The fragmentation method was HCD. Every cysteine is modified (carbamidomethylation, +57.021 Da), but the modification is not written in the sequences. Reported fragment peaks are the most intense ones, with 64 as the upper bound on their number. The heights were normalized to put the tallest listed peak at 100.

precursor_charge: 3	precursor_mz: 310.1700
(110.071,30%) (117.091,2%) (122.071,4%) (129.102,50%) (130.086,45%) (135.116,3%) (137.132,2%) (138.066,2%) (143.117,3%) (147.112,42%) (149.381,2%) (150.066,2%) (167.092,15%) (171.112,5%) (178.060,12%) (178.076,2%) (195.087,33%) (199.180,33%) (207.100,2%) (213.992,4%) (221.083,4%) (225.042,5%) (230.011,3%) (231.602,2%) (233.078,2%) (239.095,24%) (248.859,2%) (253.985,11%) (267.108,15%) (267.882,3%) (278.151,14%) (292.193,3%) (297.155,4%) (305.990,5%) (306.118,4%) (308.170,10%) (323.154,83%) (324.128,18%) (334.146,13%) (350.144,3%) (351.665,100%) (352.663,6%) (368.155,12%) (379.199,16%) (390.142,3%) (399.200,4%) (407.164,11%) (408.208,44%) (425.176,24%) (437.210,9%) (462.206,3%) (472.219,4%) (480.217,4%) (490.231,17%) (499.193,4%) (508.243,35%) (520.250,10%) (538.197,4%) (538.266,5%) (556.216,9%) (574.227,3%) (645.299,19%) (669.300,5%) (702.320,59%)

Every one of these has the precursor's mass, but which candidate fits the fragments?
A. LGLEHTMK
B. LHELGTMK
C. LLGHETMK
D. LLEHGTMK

Candidate C.

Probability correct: 99%
Peaks accounted for:
110.071,imm(H)
129.102,y1-H2O
130.086,y1-NH3
143.117,int. LG-CO
147.112,y1
167.092,int. GH-CO
171.112,int. LG
195.087,int. GH
199.180,a2
267.108,int. HE
278.151,y2
306.118,int. GHE-H2O
308.170,int. LGH
323.154,y5++
324.128,int. GHE
350.144,int. HET-H2O
351.665,y6++
368.155,int. HET
379.199,y3
399.200,y7-H2O++
408.208,y7++
425.176,int. GHET
437.210,int. LGHE
490.231,y4-H2O
499.193,int. HETM
508.243,y4
645.299,y5
702.320,y6